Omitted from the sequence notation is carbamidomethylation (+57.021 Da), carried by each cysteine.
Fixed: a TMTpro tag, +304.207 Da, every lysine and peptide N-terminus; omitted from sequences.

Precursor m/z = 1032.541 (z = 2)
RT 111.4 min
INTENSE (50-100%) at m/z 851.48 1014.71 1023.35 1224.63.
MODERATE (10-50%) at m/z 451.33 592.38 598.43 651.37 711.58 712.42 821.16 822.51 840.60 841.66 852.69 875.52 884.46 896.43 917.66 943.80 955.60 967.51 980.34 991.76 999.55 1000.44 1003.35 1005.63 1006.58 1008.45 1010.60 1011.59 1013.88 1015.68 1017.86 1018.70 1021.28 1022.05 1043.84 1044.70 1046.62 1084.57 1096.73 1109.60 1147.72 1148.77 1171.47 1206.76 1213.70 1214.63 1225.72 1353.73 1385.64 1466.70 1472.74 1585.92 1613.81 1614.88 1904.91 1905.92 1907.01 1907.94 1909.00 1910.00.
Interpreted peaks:
* 1224.63 = b9
* 851.48 = b6
* 1023.35 = prec-H2O 2+
* 840.60 = y4
* 1213.70 = y7
* 1466.70 = b11
* 451.33 = y1 or a2
* 598.43 = y2
* 1353.73 = b10
* 1472.74 = y10
* 1613.81 = b12
* 1225.72 = b9 M+1
* 841.66 = y4 M+1
* 955.60 = y5
* 1109.60 = b8
* 822.51 = y4-H2O
* 1385.64 = y9
* 1585.92 = y11
* 592.38 = b3
* 1214.63 = y7 M+1
* 711.58 = y3
* 1614.88 = b12 M+1
* 1084.57 = y6
* 651.37 = a4
Top candidate: SSLSGDEEDELFK, probability 99%
Modified residues: only the fixed ones
Source protein: FK506-binding protein 15 (FKBP15, Q5T1M5)
Residues whose order the peaks leave open: S1-S2, G5-D6

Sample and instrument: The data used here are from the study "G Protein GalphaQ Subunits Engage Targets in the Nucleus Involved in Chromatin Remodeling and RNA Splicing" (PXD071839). The analysed material came from Homo sapiens. Sample conditions: strain: HEK293A; material: cells; extract: streptavidin pulldown of biotinylated proteins; multiplexed conditions: Galphaq(Q209L)-TurboID, Galphaq(wild type)-TurboID, TurboID-CaaX control. For digestion, trypsin was used. Fragmentation by CID; spectra measured on Orbitrap Fusion. Fragment masses are of low resolution, good to about 0.5 m/z.